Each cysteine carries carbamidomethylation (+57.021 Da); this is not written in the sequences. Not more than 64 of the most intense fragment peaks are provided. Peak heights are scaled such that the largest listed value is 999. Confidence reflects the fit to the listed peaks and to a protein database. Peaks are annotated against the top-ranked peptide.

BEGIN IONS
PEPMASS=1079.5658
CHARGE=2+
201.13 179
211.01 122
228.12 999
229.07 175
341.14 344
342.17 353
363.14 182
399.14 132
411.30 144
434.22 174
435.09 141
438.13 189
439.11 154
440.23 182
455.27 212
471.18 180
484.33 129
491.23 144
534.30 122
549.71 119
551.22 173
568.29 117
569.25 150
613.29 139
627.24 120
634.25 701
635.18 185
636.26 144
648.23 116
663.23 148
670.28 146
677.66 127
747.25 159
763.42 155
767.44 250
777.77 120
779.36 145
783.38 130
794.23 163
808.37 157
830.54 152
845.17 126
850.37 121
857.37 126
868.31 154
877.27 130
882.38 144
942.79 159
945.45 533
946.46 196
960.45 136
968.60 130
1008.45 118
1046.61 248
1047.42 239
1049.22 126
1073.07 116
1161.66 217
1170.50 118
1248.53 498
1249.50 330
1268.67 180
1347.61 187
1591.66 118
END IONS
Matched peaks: 363.14 is y3 +SEK, 434.22 is y4 +A, 634.25 is y6 +SL, 747.25 is y7 +I, 945.45 is y9 +PT, 1046.61 is y10 +T, 1161.66 is y11 +D, 1248.53 is y12 +S, 1347.61 is y13 +V, 228.12 is b2 +LN, 341.14 is b3 +I, 455.27 is b4 +N, 568.29 is b5 +L, 211.01 is b2-NH3, 438.13 is b4-NH3, 551.22 is b5-NH3, 783.38 is a7, 882.38 is a8, 635.18 is y6 iso1, 946.46 is y9 iso1, 1249.50 is y12 iso1
Suggested sequence: LNINLNEVSDTPTISLASEK
ID confidence: 99%
Also possible: none found
Mods: none; Formula: C92H156N24O35; Intensity explained: 48%; Source protein: Uncharacterized protein (Tery_1512, Q115M7); Organism: Trichodesmium erythraeum; Observed mass: 2157.117 Da; Residues the ladder does not order: L1-N2, N6-E7, P12-T13, S15-L16, S18-K20

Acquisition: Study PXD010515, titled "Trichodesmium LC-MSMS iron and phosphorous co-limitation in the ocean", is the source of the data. Sample species: Trichodesmium erythraeum IMS101. Experimental condition: strain: IMS101. Digest: trypsin. The peptides were measured on Orbitrap Fusion. Fragments were measured at unit resolution, so match them within 0.5 m/z.